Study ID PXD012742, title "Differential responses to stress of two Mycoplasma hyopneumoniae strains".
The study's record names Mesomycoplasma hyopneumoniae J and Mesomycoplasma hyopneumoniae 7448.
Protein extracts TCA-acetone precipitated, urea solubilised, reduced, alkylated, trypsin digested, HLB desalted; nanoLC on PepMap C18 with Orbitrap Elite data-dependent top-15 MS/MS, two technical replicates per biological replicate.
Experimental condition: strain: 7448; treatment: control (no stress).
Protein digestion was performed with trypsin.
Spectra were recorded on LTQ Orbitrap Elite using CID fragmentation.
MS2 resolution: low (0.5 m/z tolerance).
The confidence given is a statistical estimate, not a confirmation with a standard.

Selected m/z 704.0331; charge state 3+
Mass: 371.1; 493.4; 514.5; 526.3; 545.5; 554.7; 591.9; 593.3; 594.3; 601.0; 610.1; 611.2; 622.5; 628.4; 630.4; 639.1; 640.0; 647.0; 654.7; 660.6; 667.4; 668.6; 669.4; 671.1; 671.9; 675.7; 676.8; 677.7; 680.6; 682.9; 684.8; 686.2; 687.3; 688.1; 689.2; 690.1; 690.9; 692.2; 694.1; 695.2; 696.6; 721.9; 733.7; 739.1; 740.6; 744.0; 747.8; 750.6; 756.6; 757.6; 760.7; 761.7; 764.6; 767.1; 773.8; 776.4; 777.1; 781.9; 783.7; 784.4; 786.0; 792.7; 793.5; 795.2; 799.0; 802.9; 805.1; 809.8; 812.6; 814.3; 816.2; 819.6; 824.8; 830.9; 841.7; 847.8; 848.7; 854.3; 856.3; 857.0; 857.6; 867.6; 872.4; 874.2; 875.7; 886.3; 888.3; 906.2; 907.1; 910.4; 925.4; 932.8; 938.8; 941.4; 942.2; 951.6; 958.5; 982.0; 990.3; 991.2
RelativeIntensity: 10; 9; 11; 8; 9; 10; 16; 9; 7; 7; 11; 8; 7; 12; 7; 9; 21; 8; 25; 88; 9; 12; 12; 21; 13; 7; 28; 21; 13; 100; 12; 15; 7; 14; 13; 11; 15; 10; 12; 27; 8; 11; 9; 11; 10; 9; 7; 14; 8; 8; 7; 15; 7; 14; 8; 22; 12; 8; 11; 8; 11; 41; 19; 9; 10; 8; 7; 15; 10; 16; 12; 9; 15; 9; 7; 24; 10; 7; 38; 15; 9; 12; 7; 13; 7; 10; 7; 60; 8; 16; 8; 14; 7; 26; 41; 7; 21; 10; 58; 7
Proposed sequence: MPAVQSM[Oxidation]IEHTLNKKPNR
Probability correct: 0.95
Elemental formula: C89H152N28O27S2 | Error: -2.3 ppm | Explained intensity: 21% | Protein match: Chaperone protein DnaK (dnaK, Q4AAR4) | Residues: 318-335 | Organism: Mesomycoplasma hyopneumoniae | Measured neutral mass: 2109.077 Da | Order taken from the database: P2-A3, V4-Q5, S6-M7, I8-L12, N13-K14, K15-R18
Marked peaks: y17+++ 660.6, y15++ 906.2, y17++ 990.3, y13++ 792.7, y14++ or b8-H2O 856.3, y4 514.5, b14++ 799.0, y6 756.6, y11++ 675.7